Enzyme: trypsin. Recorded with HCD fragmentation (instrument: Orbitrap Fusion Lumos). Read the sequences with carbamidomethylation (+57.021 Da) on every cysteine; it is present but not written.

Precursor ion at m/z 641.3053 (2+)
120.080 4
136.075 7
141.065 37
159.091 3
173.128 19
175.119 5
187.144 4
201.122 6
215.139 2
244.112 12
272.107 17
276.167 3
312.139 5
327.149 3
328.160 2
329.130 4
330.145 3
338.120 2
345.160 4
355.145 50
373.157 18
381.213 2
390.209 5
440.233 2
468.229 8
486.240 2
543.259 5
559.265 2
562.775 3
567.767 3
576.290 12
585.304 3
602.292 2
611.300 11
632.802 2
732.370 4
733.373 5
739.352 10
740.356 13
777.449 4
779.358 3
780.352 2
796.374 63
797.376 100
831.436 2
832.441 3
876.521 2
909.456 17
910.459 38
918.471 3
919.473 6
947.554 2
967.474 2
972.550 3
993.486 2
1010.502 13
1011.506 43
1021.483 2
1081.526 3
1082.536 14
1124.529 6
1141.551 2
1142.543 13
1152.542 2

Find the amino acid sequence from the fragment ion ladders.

The neutral mass is 1280.596 Da for the 2+ precursor at m/z 641.3053.

In the y series, reading runs from the C-terminus and begins at water plus a proton (19.018):
y1 175.119: +156.101 = R
y2 276.167: +101.048 = T
y3 390.209: +114.042 = N
y4 576.290: +186.081 = W
y5 739.352: +163.062 = Y
y6 796.374: +57.022 = G
y7 909.456: +113.082 = L/I
y8 1010.502: +101.046 = T
y9 1141.551: +131.049 = M
From the final y ion to the whole peptide (MH+): 140.05 = P with the terminal +43.01

Here is the b series, read from the N-terminus and starting from a proton (1.007):
b1 141.065: +140.058 = P with the terminal +43.01
b2 272.107: +131.042 = M
b3 373.157: +101.050 = T
b4 486.240: +113.083 = L/I
b5 543.259: +57.019 = G

The peptide (carb)-PMTLGYWNTR is the match, with a theoretical mass of 1280.597 Da. Caveat: nothing in these steps tells L from I.

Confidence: 85%
Labelled peaks: 136.075 immonium Y; 141.065 b1+; 159.091 immonium W; 175.119 y1+; 187.144 int. TL-CO; 215.139 int. TL; 244.112 a2+; 272.107 b2+; 276.167 y2+; 345.160 a3+; 355.145 b3-H2O+; 373.157 b3+; 390.209 y3+; 468.229 b4-H2O+; 486.240 b4+; 543.259 b5+; 559.265 y4-NH3+; 576.290 y4+; 632.802 precursor-NH3++; 739.352 y5+; 779.358 y6-NH3+; 796.374 y6+; 909.456 y7+; 993.486 y8-NH3+; 1010.502 y8+; 1124.529 y9-NH3+; 1141.551 y9+